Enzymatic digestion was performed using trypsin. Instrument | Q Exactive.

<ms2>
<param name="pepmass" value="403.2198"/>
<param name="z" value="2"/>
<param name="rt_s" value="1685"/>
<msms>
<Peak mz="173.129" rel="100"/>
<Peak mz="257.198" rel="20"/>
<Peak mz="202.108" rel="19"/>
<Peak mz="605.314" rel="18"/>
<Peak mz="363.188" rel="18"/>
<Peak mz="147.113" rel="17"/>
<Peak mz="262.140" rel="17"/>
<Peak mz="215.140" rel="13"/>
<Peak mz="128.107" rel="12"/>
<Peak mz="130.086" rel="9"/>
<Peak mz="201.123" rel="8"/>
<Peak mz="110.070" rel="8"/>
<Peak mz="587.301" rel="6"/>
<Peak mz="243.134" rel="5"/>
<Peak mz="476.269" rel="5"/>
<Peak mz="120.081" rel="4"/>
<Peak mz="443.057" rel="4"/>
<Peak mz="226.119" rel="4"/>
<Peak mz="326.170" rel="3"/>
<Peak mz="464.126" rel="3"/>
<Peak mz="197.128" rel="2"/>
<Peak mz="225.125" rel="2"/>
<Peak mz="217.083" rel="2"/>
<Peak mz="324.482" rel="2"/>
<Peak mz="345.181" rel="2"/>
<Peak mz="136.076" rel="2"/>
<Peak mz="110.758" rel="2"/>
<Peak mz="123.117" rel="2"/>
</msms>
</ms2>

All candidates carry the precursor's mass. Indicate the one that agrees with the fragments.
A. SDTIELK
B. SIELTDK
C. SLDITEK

Select B (SIELTDK).

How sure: very high
Interpreted peaks: a2 (173.129), y5 (605.314), y3 (363.188), y1 (147.113), y2 (262.140), int(LT) (215.140), y1-NH3 (130.086), b2 (201.123), y5-H2O (587.301), int(IE) (243.134), y4 (476.269), int(LT-H2O) (197.128), int(IE-H2O) (225.125), int(TD) (217.083), y3-H2O (345.181)